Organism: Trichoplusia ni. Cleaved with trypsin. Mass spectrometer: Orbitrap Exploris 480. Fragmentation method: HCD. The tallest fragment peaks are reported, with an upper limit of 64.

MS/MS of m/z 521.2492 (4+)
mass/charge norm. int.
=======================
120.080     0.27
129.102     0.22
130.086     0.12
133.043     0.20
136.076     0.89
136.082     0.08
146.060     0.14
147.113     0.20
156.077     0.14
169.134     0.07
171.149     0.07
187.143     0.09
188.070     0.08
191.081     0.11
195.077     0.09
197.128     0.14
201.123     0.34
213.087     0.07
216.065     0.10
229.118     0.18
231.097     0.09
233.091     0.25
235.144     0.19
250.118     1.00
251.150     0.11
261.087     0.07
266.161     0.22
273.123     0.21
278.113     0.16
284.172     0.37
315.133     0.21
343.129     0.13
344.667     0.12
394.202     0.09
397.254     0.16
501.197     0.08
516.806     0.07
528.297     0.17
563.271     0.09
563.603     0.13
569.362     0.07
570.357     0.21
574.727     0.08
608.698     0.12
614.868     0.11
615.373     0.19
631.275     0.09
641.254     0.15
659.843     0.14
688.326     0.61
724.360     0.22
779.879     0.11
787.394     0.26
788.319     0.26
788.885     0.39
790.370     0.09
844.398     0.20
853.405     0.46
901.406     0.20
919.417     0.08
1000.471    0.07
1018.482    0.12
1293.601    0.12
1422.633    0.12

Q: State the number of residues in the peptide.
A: Length: 16 residues.

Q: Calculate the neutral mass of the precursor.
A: It comes to 2080.968 Da, via (m/z − 1.00728) × 4.

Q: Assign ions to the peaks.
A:
- y1+, 147.113
- y2+, 284.172
- y3+, 397.254
- y4+, 528.297
- y5+, 688.326
- y5++, 344.667
- y6+, 787.394
- y6++, 394.202
- y10++, 659.843
- y11++, 724.360
- y12++, 788.885
- y13++, 853.405
- b2+, 278.113
- y1-H2O+, 129.102
- y1-NH3+, 130.086
- y2-H2O+, 266.161
- y12-H2O++, 779.879
- y13-H2O++, 844.398
- b2-NH3+, 261.087
- a2+, 250.118
- internal-VE-CO, 201.123
- internal-VE, 229.118
- internal-LH, 251.150
- Imm-F, 120.080
- Imm-C(cam), 133.043
- Imm-Y, 136.076

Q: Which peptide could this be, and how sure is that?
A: NYVEEEDRFLVC(cam)MLHK
Certainty: very high